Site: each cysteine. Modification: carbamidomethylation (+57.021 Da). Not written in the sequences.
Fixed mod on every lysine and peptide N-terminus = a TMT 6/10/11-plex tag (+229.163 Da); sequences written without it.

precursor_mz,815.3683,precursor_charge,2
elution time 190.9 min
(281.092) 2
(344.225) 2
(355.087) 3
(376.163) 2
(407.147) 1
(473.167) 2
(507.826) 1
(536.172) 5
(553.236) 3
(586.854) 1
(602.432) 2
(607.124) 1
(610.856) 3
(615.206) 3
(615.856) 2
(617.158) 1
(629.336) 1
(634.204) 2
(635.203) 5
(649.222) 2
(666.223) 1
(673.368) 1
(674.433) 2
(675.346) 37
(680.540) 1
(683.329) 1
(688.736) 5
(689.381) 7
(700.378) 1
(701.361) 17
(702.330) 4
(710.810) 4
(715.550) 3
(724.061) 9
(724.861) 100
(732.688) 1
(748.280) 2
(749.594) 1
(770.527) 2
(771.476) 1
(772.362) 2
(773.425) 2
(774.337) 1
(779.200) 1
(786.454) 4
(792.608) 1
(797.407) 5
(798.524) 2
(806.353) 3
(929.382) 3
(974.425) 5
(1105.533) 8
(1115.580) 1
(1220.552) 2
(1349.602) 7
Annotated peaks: y7 = 929.38 | b8 = 1105.53 | b9 +D = 1220.55 | b10 +E = 1349.60
First choice: AGDEVICMDEVY [strong, 90%]
Formula: C66[13C]4H109N14[15N]O25S2
Monoisotopic mass: 1628.7265 Da
Mass error: -2.7 ppm
Backbone bonds with an ion: 4 of 11
Protein's organism: Rattus norvegicus
Peptide ends: one end was not made by the enzyme
Residues whose order the peaks leave open: A1-V5, I6-M8, V11-Y12

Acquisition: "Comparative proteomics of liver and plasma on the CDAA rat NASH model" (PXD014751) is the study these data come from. Origin (species): Rattus norvegicus. The sample was digested using trypsin. Setup: Orbitrap Fusion Lumos, CID.